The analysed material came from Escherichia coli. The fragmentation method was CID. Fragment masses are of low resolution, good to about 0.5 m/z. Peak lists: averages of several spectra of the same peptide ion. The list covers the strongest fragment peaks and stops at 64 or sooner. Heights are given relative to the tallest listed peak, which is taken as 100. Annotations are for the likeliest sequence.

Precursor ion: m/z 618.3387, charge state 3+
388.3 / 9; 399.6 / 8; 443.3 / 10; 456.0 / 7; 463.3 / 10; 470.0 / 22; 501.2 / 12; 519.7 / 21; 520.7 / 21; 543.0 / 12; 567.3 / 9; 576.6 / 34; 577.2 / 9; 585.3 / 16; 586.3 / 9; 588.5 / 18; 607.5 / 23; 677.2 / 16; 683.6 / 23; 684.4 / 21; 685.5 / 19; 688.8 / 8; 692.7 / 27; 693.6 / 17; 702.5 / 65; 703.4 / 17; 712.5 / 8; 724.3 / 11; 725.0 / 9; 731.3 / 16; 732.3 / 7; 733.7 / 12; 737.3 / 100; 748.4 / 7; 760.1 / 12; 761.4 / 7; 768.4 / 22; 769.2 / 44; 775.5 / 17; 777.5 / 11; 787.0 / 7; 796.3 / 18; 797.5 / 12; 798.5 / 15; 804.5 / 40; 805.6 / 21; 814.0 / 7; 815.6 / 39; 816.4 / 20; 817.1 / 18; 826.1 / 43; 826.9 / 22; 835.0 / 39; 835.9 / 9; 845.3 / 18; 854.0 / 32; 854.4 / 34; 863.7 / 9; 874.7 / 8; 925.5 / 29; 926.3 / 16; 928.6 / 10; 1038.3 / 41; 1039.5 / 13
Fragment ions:
- 388.3: y4
- 588.5: y6 +SL
- 702.5: y7 +N
- 815.6: y8 +L
- 928.6: y9 +L
- 692.7: y13^2
- 777.5: y15^2 +GI
- 835.0: y16^2 +D
- 585.3: b6
- 925.5: b9 +PNE
- 463.3: b9^2
- 576.6: b11^2 +LL
- 677.2: b13^2 +NS
- 733.7: b14^2 +L
- 769.2: b15^2 +A
- 804.5: b16^2 +A
- 854.4: b17^2 +V
- 798.5: y8-NH3
- 456.0: y9-H2O^2
- 760.1: b15-H2O^2
- 567.3: b6-H2O or b11-H2O^2
- 703.4: y7 iso1
- 816.4: y8 iso1
Peptide matches:
1. IADGIDPNELLNSLAAVK, very strong, 99%
Mods: none; Molecular formula: C81H137N21O28; Theoretical neutral mass: 1851.9942 Da; Matched intensity: 42%; Cleavages seen: 13 of 17; Order taken from the database: I1-A2, G4-I5, P7-E9